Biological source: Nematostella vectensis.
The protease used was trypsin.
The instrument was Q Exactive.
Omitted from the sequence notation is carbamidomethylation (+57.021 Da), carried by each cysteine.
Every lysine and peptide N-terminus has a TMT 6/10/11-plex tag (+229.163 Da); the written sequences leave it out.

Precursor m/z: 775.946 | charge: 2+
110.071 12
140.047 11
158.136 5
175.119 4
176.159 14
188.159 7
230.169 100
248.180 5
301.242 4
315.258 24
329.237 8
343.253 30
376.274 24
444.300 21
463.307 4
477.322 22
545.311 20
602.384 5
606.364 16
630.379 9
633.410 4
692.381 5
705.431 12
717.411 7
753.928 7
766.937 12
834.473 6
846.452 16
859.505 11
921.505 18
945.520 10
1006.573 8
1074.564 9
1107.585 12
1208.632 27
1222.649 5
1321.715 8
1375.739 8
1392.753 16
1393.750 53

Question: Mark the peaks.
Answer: 376.27 is y1, 477.32 is y2, 606.36 is y3, 705.43 is y4, 834.47 is y5, 921.51 is y6, 1107.59 is y7, 1208.63 is y8, 343.25 is b1, 444.30 is b2, 630.38 is b3, 717.41 is b4, 846.45 is b5, 945.52 is b6, 1074.56 is b7, 315.26 is a1, 602.38 is a3, 766.94 is p-H2O(2+), 230.17 is intact tag

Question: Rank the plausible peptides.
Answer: ITWSEVETK, 99%

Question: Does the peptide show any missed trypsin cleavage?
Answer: No missed cleavages.

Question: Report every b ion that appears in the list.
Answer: b1, b2, b3, b4, b5, b6 and b7.

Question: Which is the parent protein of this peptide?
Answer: Glycine--tRNA ligase (NEMVEDRAFT_v1g162025, A7RRU7), residues 661 to 669.